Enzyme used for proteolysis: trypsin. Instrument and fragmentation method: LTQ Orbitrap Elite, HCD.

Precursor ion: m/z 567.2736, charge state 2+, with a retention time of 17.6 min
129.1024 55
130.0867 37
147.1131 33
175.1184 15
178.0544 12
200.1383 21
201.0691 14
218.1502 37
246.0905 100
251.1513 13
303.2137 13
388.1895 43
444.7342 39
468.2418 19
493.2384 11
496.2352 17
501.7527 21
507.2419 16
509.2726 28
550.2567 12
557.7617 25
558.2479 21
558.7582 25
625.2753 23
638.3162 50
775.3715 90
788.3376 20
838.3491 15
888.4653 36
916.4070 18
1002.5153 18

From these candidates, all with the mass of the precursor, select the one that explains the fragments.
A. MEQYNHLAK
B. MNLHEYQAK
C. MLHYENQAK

MNLHEYQAK, option B. Ion matches (b and y): 5 for A, 15 for B and 6 for C.

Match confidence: 0.99
Peaks accounted for:
y1-H2O 129.10
y1-NH3 130.09
y1 147.11
y2-H2O 200.14
y2 218.15
b2 246.09
int. LH 251.15
y6^2+ 388.19
y7^2+ 444.73
a4 468.24
y8-NH3^2+ 493.24
b4 496.24
y8^2+ 501.75
y4 509.27
precursor-NH3^2+ 558.76
b5 625.28
y5 638.32
y6 775.37
b6 788.34
y7 888.47
b7 916.41
y8 1002.52